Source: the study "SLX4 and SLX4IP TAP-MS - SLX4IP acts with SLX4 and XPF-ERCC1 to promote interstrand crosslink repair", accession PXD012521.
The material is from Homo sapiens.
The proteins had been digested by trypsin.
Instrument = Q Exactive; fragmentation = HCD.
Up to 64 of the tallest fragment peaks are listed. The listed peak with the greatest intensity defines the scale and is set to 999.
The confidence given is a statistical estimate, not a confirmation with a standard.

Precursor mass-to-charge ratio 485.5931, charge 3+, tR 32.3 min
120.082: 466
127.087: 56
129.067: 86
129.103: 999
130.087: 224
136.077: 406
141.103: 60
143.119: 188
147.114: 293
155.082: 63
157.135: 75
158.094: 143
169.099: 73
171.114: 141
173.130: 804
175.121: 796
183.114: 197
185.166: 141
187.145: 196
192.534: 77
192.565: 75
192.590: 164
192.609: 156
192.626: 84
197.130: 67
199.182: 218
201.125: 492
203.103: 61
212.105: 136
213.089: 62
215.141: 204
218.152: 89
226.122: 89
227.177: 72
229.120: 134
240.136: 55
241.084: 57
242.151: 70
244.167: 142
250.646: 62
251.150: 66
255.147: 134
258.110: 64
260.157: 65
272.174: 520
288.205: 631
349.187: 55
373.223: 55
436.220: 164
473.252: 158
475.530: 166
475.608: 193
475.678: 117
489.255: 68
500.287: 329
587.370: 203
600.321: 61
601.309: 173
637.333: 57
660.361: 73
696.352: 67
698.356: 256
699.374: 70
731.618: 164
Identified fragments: {"175.121": "y1 +R", "288.205": "y2 +L", "500.287": "y4 +PD", "250.646": "y4^2", "227.177": "b2 +II", "158.094": "y1-NH3", "199.182": "a2"}
Sequence: IIQEVEENPDLR - 0.90
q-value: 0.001
Protein match: Major centromere autoantigen B (CENPB, P07199)
Taxon: Homo sapiens
Neutral mass: 1453.757 Da
Residues the ladder does not order: Q3-N8, P9-D10